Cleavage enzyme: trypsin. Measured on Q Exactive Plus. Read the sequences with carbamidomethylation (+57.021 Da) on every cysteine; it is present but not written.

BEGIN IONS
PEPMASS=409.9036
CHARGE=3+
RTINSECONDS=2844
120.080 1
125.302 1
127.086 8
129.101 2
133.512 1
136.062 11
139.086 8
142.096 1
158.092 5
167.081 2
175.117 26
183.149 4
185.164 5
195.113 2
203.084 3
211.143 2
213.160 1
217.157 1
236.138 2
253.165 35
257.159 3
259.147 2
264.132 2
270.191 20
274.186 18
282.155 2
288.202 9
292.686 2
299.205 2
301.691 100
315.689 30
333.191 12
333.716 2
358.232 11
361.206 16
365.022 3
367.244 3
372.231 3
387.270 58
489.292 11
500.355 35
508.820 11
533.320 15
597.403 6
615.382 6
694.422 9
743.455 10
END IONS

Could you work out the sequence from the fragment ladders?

For the precursor at m/z 409.9036 in charge state 3+, the neutral mass is 1226.689 Da.

y ladder, read from the C-terminal end, beginning with water plus a proton (19.018):
y1 175.117: +156.099 = R
y2 274.186: +99.069 = V
y3 387.270: +113.084 = L/I
y4 500.355: +113.085 = L/I
y5 597.403: +97.048 = P
Remaining mass between the last y ion and MH+: 630.29 = an unresolved gap

Reading from the N-terminal end, the b series starts at a proton (1.007):
b2 270.191: +269.184 = possibly L/I + R
b3 367.244: +97.053 = P

From b 367.244, y 597.403 and the neutral mass: 264.06 = an unresolved gap

These singly charged ions give only part of the sequence: (269.184 Da)P(264.06 Da)PLLVR. Leu and Ile weigh the same, so both are written L.

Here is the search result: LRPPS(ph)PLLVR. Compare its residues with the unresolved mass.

269.184 = LR (calculated 269.185)
264.06 = PS(ph) (calculated 264.051)
Peptide mass: 1226.690 Da (calculated).

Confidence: 99%
Assigned peaks: 175.117 y1; 274.186 y2; 387.270 y3; 500.355 y4; 597.403 y5; 299.205 y5 2+; 270.191 b2; 367.244 b3; 158.092 y1-NH3; 257.159 y2-NH3; 333.716 y6-H3PO4 2+; 508.820 y9-H3PO4 2+; 253.165 b2-NH3; 127.086 b2-NH3 2+; 533.320 b5-H3PO4; 315.689 b6-H3PO4 2+; 743.455 b7-H3PO4; 372.231 b7-H3PO4 2+; 183.149 PL-CO internal; 185.164 LV-CO internal; 195.113 PP internal; 211.143 PL internal; 213.160 LV internal